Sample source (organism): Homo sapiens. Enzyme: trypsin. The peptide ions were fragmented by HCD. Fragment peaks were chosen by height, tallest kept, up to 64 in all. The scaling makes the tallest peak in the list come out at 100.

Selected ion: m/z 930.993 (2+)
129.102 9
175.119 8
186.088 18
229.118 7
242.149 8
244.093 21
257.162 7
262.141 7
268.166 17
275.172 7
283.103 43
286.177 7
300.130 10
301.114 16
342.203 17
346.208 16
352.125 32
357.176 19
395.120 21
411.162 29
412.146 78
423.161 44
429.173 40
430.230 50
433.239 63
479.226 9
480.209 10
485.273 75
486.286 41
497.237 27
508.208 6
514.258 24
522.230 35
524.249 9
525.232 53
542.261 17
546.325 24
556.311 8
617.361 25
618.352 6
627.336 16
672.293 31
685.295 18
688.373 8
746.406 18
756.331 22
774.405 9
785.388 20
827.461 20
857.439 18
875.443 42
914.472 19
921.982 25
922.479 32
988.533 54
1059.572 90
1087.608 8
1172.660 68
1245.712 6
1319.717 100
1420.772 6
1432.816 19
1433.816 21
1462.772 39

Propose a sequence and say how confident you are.
QGNEIFLALEEAISAQK (confidence 99%)

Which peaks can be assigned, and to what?
1319.717 -> y12; 1059.572 -> y10; 412.146 -> b4-NH3; 1172.660 -> y11; 433.239 -> y4; 988.533 -> y9; 525.232 -> b5-NH3; 283.103 -> b3-NH3; 875.443 -> y8; 429.173 -> b4; 922.479 -> precursor-NH3++; 672.293 -> b6-NH3; 411.162 -> b4-H2O; 617.361 -> y6; 921.982 -> precursor-H2O++; 546.325 -> y5; 244.093 -> internal-NE; 1433.816 -> y13 13C; 785.388 -> b7-NH3; 1432.816 -> y13; 357.176 -> internal-NEI; 857.439 -> y8-H2O; 186.088 -> b2; 746.406 -> y7; 542.261 -> b5; 346.208 -> y3; 301.114 -> internal-GNE; 300.130 -> b3; 524.249 -> b5-H2O; 129.102 -> y1-H2O; 257.162 -> y2-H2O; 275.172 -> y2

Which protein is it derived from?
Docking protein 2 (DOK2, O60496), residues 230 to 246.

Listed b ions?
b2, b3, b4 and b5.

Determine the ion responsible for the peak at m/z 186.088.
The peak at m/z 186.088 is b2: the first 2 residues (QG), charge 1+.